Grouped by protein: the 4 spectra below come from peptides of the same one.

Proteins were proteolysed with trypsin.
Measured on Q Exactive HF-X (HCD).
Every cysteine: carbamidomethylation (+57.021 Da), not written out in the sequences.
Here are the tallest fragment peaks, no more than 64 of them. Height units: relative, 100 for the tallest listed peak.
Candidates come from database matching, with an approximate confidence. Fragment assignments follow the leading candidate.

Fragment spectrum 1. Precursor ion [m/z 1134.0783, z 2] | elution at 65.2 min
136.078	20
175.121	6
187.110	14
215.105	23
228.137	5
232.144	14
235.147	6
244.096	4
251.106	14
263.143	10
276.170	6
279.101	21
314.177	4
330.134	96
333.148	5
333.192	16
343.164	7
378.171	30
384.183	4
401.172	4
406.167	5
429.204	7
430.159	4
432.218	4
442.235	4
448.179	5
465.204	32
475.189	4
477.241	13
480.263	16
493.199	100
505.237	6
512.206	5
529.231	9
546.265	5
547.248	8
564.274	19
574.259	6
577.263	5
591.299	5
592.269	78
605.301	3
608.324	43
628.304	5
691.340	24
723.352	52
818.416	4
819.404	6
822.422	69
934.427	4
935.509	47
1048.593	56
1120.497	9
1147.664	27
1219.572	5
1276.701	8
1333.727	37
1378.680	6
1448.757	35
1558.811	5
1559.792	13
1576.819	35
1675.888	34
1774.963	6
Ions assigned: 493.199 -> b4; 330.134 -> b3; 592.269 -> b5; 822.422 -> y7; 1048.593 -> y9; 723.352 -> y6; 935.509 -> y8; 608.324 -> y5; 1333.727 -> y12; 1576.819 -> y14; 1448.757 -> y13; 1675.888 -> y15; 465.204 -> a4; 378.171 -> internal-VDY; 1147.664 -> y10; 691.340 -> b6; 215.105 -> b2; 279.101 -> internal-DY; 136.078 -> immonium Y; 564.274 -> a5; 333.192 -> y3; 480.263 -> y4; 251.106 -> internal-DY-CO; 187.110 -> a2; 232.144 -> y2; 1559.792 -> y14-NH3; 477.241 -> internal-VDYV; 263.143 -> internal-YV; 1120.497 -> b10; 1276.701 -> y11; 343.164 -> internal-VQD; 175.121 -> y1; 1774.963 -> y16; 819.404 -> b7; 574.259 -> b5-H2O; 235.147 -> internal-YV-CO; 1219.572 -> b11; 228.137 -> internal-VQ; 591.299 -> y5-NH3; 1558.811 -> y14-H2O; 401.172 -> internal-DGEV; 934.427 -> b8; 475.189 -> b4-H2O; 244.096 -> internal-QD; 430.159 -> internal-QDGE; 442.235 -> internal-VVQD
Peptide: DVDYVVQDGEVLIVDQFTGR
Probability: 0.99

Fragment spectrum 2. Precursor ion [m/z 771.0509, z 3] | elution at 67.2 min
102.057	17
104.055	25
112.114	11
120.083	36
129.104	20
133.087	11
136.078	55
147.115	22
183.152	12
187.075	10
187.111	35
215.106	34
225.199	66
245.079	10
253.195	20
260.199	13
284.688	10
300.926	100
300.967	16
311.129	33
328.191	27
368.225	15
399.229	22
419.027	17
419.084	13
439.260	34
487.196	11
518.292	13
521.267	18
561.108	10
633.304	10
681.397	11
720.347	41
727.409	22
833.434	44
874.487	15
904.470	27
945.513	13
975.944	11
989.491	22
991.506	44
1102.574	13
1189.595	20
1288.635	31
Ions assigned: 833.434 -> y7; 991.506 -> y9; 720.347 -> y6; 120.083 -> immonium F; 328.191 -> internal-DLV; 904.470 -> y8; 104.055 -> immonium M; 147.115 -> y1; 399.229 -> internal-ADLV; 727.409 -> b7; 1189.595 -> b11; 129.104 -> y1-H2O; 102.057 -> immonium E; 874.487 -> b8; 945.513 -> b9; 260.199 -> y2; 518.292 -> y4
Peptide: KADLVEAFADEMSALSDEELK
Probability: 0.99

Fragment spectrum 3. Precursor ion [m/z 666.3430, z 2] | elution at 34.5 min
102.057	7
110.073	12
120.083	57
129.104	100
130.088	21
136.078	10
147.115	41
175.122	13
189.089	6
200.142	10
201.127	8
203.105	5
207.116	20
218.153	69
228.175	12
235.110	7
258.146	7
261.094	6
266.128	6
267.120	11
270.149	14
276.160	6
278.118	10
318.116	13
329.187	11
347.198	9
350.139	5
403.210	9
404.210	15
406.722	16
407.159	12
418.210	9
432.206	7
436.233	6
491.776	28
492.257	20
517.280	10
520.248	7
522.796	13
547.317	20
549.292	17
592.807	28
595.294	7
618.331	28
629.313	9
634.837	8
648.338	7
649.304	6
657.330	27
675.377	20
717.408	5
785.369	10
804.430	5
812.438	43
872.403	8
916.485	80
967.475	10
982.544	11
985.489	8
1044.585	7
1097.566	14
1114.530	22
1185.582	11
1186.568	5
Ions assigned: 129.104 -> y1-H2O; 218.153 -> y2; 120.083 -> immonium F; 812.438 -> y7; 147.115 -> y1; 592.807 -> y11(2+); 491.776 -> y9(2+); 1114.530 -> b10; 130.088 -> y1-NH3; 675.377 -> y6; 207.116 -> a2; 547.317 -> y5; 549.292 -> y10(2+); 406.722 -> y7(2+); 1097.566 -> y10; 407.159 -> b4; 110.073 -> immonium H; 1185.582 -> b11; 329.187 -> y3-H2O; 982.544 -> y9; 785.369 -> b7; 200.142 -> y2-H2O; 967.475 -> b9-H2O; 347.198 -> y3; 985.489 -> b9; 872.403 -> b8; 201.127 -> y2-NH3; 102.057 -> immonium E; 235.110 -> b2; 520.248 -> b5; 266.128 -> internal-HQ; 350.139 -> b3
Peptide: FSDGLHQSLEAK
Probability: 0.99

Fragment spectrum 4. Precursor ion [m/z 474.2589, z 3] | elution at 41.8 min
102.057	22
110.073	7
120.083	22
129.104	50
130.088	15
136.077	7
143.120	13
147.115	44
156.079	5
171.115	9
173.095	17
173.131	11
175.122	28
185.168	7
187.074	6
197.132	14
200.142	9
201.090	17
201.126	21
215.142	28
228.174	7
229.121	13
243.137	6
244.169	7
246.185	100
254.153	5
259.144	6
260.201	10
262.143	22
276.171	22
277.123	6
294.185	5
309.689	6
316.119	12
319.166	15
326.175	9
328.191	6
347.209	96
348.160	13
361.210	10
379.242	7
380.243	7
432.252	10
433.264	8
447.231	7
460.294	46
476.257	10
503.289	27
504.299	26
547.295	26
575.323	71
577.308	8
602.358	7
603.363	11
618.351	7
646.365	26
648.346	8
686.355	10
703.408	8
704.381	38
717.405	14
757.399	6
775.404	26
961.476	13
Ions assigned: 347.209 -> b3; 575.323 -> y5; 460.294 -> y4; 175.122 -> y1; 547.295 -> b5; 775.404 -> y7; 646.365 -> b6; 102.057 -> immonium E; 120.083 -> immonium F; 276.171 -> y2; 717.405 -> b7; 348.160 -> internal-FEA; 961.476 -> b9; 316.119 -> internal-AED; 686.355 -> y6-H2O; 476.257 -> b4; 200.142 -> b2; 447.231 -> internal-FEAV; 259.144 -> y2-NH3; 757.399 -> y7-H2O
Peptide: AKFEAVAEDIATR
Probability: 0.99
Further peaks fit a co-eluting peptide: ELTVALGDK/2 at m/z 473.27, with 147.115 -> y1; 243.137 -> b2; 262.143 -> y2; 319.166 -> y3; 432.252 -> y4; 503.289 -> y5; 602.358 -> y6; 703.408 -> y7

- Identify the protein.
  Protein translocase subunit SecA (secA, A0A2X0R1Y7, Brochothrix thermosphacta).

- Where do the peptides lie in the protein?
  KADLVEAFADEMSALSDEELK (22-42), DVDYVVQDGEVLIVDQFTGR (302-321), FSDGLHQSLEAK (328-339), AKFEAVAEDIATR (412-424).

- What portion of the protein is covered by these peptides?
  66 of 836 residues (8%).